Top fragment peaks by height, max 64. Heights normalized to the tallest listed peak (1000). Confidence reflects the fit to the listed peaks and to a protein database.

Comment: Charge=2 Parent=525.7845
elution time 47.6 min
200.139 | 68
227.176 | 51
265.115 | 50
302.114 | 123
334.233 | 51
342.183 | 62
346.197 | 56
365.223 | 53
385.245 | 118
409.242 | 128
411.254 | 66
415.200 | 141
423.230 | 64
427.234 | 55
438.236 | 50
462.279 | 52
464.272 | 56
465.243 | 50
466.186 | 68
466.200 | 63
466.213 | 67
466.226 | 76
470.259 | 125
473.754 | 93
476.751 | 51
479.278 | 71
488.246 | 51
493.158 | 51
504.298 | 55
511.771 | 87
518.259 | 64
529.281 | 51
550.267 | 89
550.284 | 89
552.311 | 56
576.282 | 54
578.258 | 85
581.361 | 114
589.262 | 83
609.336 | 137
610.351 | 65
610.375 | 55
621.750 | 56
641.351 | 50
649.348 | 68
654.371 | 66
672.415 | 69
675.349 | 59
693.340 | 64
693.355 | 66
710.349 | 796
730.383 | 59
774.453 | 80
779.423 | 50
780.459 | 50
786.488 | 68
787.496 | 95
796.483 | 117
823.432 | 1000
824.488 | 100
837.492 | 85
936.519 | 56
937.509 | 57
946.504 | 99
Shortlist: {"NILWDYVK": 0.95}
Elemental formula: C51H75N11O13; Calculated mass: 1049.5546 Da; Error: -0.1 ppm; Explained intensity: 36%; Bond coverage: 4 of 7; Measured neutral mass: 1049.554 Da; Residues the ladder does not order: W4-D5, Y6-K8
Ions assigned: y6 (823.432) | y5 (710.349) | int. LWD (415.200) | y3 (409.242) | int. LWDY (578.258) | a2 (200.139) | y7 (936.519)

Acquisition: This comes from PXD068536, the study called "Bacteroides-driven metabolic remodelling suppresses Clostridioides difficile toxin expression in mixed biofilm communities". Sample source (organism): Phocaeicola dorei CL02T00C15. Sample conditions: strain: CL02T00C15; medium: SAB+ broth. Proteins were cut into peptides with trypsin. Run on timsTOF Pro.